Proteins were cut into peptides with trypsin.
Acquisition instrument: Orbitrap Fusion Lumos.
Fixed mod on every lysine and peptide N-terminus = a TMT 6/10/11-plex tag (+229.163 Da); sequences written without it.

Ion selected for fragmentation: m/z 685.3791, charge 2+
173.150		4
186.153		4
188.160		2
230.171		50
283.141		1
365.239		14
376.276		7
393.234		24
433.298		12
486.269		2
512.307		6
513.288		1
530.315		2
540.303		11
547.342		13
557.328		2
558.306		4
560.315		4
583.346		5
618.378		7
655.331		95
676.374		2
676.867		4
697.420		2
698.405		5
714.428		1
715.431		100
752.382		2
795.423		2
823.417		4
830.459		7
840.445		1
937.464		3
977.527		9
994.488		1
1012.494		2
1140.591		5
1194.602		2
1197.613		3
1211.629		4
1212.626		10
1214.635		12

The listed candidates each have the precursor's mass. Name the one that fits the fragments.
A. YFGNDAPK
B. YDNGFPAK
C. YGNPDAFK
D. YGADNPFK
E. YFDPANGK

YFDPANGK, labeled E. Looking at matched b and y ions, we get 6 for A, 4 for B, 4 for C, 4 for D and 14 for E.

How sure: 99%
Fragment annotation:
ion	m/z
y5	715.431
b3	655.331
cleaved tag	230.171
b1	393.234
a1	365.239
y3	547.342
y2	433.298
b2	540.303
y7	977.527
y1	376.276
y4	618.378
y6	830.459
a2	512.307
y5-NH3	698.405
precursor-NH3++	676.867
b5	823.417
b6	937.464
y3-NH3	530.315
a5	795.423
b4	752.382
precursor-H2O++	676.374
b7	994.488
internal PAN	283.141